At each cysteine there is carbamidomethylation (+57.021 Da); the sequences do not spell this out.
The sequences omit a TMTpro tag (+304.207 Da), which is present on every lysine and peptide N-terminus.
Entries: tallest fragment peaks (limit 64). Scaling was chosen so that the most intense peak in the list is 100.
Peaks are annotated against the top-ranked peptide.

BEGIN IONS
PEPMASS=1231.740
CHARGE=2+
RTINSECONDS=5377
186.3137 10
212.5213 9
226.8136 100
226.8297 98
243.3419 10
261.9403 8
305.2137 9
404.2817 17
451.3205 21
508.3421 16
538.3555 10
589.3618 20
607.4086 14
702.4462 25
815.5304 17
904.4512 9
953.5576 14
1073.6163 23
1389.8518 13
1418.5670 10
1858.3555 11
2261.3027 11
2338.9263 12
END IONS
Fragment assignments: 451.3205 [y1 +K], 538.3555 [y2 +S], 953.5576 [y6], 1389.8518 [y10], 404.2817 [b1 +V], 589.3618 [b3 +GQ], 702.4462 [b4 +I], 815.5304 [b5 +L], 1073.6163 [b7 +EE], 305.2137 [whole tag]
Rank 1: VGQILEEPLLINTSLSK
Confidence: 0.99
Molecular formula: C99[13C]14H194N22[15N]4O33 | Explained intensity: 34% | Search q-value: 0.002 | Observed mass: 2461.465 Da

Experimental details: Proteins were cut into peptides with trypsin. MS used: Orbitrap Fusion Lumos.